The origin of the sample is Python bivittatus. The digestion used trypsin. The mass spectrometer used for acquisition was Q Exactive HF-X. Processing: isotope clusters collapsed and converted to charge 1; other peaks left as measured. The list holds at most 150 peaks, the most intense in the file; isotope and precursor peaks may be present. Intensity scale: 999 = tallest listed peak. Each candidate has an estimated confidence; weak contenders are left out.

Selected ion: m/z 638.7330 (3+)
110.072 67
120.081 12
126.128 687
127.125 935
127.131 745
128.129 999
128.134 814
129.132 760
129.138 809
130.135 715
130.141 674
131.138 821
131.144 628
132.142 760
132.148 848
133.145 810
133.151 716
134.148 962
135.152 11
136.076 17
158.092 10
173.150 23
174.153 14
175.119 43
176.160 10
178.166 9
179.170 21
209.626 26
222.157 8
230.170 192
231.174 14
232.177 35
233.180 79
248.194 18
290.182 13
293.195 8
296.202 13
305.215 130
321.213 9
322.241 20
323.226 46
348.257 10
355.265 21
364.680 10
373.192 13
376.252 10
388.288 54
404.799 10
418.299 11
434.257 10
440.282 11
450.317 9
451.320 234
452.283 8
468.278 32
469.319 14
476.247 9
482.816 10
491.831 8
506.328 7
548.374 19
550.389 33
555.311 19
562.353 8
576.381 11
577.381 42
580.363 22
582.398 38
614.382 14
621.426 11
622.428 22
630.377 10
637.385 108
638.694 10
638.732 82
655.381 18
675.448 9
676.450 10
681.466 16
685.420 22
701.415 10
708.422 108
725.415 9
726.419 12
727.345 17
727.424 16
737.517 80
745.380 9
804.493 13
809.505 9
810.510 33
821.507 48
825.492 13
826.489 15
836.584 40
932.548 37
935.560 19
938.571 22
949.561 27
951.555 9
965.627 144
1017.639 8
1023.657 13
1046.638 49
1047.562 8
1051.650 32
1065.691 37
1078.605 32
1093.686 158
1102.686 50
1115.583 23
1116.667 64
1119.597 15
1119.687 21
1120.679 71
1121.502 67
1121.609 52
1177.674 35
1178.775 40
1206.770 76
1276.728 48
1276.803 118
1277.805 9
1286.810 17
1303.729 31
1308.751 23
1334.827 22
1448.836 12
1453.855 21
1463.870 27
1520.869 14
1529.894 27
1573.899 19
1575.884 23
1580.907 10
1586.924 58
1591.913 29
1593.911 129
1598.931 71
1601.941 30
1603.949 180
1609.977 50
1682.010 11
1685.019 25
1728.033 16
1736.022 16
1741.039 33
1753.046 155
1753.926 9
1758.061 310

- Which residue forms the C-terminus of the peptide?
  K, lysine.

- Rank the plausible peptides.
  (+304.21)-K(+304.21)VEQLAGEK(+304.21)
Confidence: very strong
Alternatives: n/a

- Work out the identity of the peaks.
  128.13 tag reporter, 134.15 tag reporter, 127.13 tag reporter, 132.15 tag reporter, 131.14 tag reporter, 128.13 tag reporter, 133.15 tag reporter, 129.14 tag reporter, 129.13 tag reporter, 132.14 tag reporter, 127.13 tag reporter, 133.15 tag reporter, 130.14 tag reporter, 126.13 tag reporter, 130.14 tag reporter, 131.14 tag reporter, 451.32 y1, 1093.69 b4, 965.63 b3, 305.22 whole tag, 708.42 y4, 638.73 p³⁺, 737.52 b1, 1206.77 b5, 821.51 y5, 1178.78 a5, 836.58 b2, 1065.69 a4, 1177.67 y8, 1078.61 y7, 1463.87 b8, 949.56 y6, 580.36 y2, 1334.83 b7, 135.15 tag reporter, 562.35 y2-H2O